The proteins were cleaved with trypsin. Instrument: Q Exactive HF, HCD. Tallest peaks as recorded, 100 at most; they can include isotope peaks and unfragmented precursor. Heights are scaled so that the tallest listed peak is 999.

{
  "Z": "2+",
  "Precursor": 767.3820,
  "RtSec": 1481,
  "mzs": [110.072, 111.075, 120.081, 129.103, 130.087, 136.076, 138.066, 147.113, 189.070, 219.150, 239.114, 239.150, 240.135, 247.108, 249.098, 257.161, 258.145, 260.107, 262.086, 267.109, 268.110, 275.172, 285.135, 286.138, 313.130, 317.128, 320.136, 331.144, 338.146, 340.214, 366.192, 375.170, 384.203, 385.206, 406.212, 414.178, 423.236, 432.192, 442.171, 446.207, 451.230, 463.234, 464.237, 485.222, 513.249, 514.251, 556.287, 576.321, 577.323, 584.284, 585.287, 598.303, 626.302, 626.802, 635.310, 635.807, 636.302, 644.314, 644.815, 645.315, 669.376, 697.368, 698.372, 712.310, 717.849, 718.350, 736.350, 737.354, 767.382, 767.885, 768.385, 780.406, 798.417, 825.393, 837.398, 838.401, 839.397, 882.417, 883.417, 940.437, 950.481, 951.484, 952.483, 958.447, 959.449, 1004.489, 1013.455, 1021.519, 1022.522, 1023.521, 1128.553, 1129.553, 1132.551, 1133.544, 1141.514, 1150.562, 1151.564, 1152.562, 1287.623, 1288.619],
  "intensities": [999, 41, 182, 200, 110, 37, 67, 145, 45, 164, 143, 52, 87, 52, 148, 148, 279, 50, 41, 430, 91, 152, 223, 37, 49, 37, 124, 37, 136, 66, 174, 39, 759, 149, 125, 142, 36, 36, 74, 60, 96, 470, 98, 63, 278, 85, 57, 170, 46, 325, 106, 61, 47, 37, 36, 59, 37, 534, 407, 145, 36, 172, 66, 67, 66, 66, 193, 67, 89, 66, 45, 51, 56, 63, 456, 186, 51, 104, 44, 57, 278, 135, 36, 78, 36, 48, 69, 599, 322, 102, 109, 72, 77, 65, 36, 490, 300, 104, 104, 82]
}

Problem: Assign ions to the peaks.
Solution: 110.072 imm H, 384.203 b3, 1021.519 y9, 644.314 y11^2+, 1150.562 y10, 463.234 y4, 837.398 y7, 267.109 internal HE, 644.815 y11^2+ isotope, 584.284 b5, 1022.522 y9 isotope, 1151.564 y10 isotope, 258.145 y2-17, 950.481 y8, 513.249 b4, 285.135 internal FH, 129.103 y1-18, 736.350 y6, 838.401 y7 isotope, 120.081 imm F, 366.192 b3-18, 697.368 b6, 576.321 y5, 219.150 a2, 275.172 y2, 385.206 b3 isotope, 257.161 y2-18, 249.098 internal HE-18, 147.113 y1, 645.315 y11^2+ 2nd isotope, 239.114 internal HE-28, 414.178 internal FHE, 338.146 internal HEA, 951.484 y8 isotope, 406.212 y3, 320.136 internal HEA-18, 130.087 y1-17, 1128.553 b10, 585.287 b5 isotope, 1287.623 y11, 1152.562 y10 2nd isotope, 1023.521 y9 2nd isotope, 464.237 y4 isotope, 451.230 internal HEAI, 268.110 internal HE isotope, 767.382 p^2+, 514.251 b4 isotope, 1288.619 y11 isotope, 958.447 b8, 1132.551 y10-18, 1129.553 b10 isotope, 737.354 y6 isotope, 718.350 y12^2+ isotope, 698.372 b6 isotope, 717.849 y12^2+, 767.885 p^2+ isotope, 446.207 y4-17, 635.807 y11-17^2+, 940.437 b8-18, 556.287 a5, 798.417 b7, 839.397 y7 2nd isotope, 780.406 b7-18, 260.107 internal MQ, 1004.489 y9-17, 577.323 y5 isotope, 189.070 internal GM, 768.385 p^2+ 2nd isotope, 111.075 imm H isotope, 262.086 internal TC[Carbamidomethyl], 375.170 internal ITC[Carbamidomethyl], 331.144 internal C[Carbamidomethyl]IG, 286.138 internal FH isotope, 317.128 internal GMQ, 432.192 internal TC[Carbamidomethyl]IG, 635.310 y11-18^2+, 959.449 b8 isotope, 952.483 y8 2nd isotope, 669.376 a6

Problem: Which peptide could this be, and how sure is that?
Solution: VFHEAITC[Carbamidomethyl]IGMQK (confidence 0.99)

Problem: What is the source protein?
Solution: Alpha-1-acid glycoprotein (LOC123788037, A0A452RVJ1, Ursus americanus), residues 158 to 170; number of other genes with the same peptide: 3.